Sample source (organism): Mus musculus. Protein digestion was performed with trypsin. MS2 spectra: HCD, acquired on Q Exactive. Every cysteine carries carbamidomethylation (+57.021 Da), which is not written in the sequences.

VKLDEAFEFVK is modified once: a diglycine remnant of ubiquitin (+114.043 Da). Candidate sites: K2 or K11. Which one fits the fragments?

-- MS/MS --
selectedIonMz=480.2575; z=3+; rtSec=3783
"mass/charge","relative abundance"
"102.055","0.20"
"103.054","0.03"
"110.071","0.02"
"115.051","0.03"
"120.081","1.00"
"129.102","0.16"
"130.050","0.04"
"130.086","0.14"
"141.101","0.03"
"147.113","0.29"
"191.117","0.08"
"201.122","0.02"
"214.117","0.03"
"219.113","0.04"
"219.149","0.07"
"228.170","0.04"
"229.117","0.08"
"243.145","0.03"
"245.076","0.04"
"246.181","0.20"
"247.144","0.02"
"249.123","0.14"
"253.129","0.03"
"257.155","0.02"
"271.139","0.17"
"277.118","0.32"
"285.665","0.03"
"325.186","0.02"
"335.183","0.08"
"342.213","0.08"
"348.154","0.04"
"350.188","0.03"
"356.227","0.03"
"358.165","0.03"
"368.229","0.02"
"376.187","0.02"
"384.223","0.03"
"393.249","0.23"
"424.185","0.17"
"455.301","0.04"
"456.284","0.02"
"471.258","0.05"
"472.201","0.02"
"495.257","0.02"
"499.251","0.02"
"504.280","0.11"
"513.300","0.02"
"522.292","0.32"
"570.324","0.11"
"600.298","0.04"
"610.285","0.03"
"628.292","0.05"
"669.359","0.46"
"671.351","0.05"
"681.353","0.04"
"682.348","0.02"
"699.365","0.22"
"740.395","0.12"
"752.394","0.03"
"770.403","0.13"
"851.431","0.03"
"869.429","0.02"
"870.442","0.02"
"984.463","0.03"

K2 bears the modification, and the peptide is VK[GG]LDEAFEFVK. On the basis of y1 at 147.113, y4 at 522.292 and y5 at 669.359, the site that fits is K2, not K11.

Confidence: almost certain
Identified fragments:
| m/z | ion |
|---|---|
| 102.055 | imm E |
| 120.081 | imm F |
| 129.102 | y1-H2O |
| 130.086 | y1-NH3 |
| 147.113 | y1 |
| 191.117 | AF-CO internal |
| 201.122 | LD-CO internal |
| 219.113 | AF internal |
| 219.149 | b3-H2O++ |
| 228.170 | y2-H2O |
| 229.117 | LD internal |
| 245.076 | DE internal |
| 246.181 | y2 |
| 247.144 | FV internal |
| 249.123 | FE-CO internal |
| 277.118 | FE internal |
| 285.665 | b4++ |
| 325.186 | b2-NH3 |
| 335.183 | y5++ |
| 342.213 | b2 |
| 348.154 | EAF internal |
| 350.188 | b5++ |
| 356.227 | K[GG]L internal |
| 376.187 | EFV internal |
| 393.249 | y3 |
| 424.185 | FEF internal |
| 455.301 | b3 |
| 471.258 | K[GG]LD internal |
| 504.280 | y4-H2O |
| 522.292 | y4 |
| 570.324 | b4 |
| 600.298 | K[GG]LDE internal |
| 669.359 | y5 |
| 681.353 | b5-H2O |
| 699.365 | b5 |
| 740.395 | y6 |
| 752.394 | b6-H2O |
| 770.403 | b6 |
| 851.431 | y7-H2O |
| 984.463 | y8 |